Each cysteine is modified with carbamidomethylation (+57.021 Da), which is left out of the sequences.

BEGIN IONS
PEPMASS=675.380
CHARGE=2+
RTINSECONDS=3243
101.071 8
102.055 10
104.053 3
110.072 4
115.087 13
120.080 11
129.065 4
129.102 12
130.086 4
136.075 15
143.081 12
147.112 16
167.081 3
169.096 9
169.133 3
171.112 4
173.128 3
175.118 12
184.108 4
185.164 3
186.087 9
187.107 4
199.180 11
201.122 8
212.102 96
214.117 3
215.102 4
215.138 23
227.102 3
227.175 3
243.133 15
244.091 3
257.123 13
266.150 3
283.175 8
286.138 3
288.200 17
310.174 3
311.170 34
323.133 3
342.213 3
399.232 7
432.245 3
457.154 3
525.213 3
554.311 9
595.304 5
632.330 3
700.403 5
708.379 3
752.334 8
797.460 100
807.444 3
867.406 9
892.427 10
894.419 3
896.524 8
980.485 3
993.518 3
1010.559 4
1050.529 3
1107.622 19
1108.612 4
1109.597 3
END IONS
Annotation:
mz,ion
101.071,immonium Q
102.055,immonium E
175.118,y1
215.138,a2
243.133,b2
311.170,internal PNV
342.213,y3-NH3
399.232,y7²⁺
554.311,y10²⁺
632.330,b6-H2O
700.403,y6
797.460,y7
896.524,y8
1010.559,y9
1107.622,y10
Proposed peptides: {"IEPNVPNVQLAR": "secure"}
Elemental formula: C59H100N18O18
Theoretical neutral mass: 1348.7463 Da
Explained intensity: 40%
Backbone bonds with an ion: 6 of 11
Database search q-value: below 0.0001
From protein: W2 domain-containing protein (PANT1444_LOCUS10982, A0A7S0EN83)
Location: 284-295
Protein's organism: Phaeocystis antarctica
Another precursor seems to contribute: AAASGGEVLYGLDK/2 at m/z 675.85, with b2 143.081, y1 147.112, b3 214.117, y4 432.245, y5 595.304, y9 993.518

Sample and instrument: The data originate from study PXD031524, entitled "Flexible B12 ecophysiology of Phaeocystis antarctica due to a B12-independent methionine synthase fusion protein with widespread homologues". Sample from Phaeocystis antarctica. The protease used was trypsin. Acquisition instrument: Q Exactive.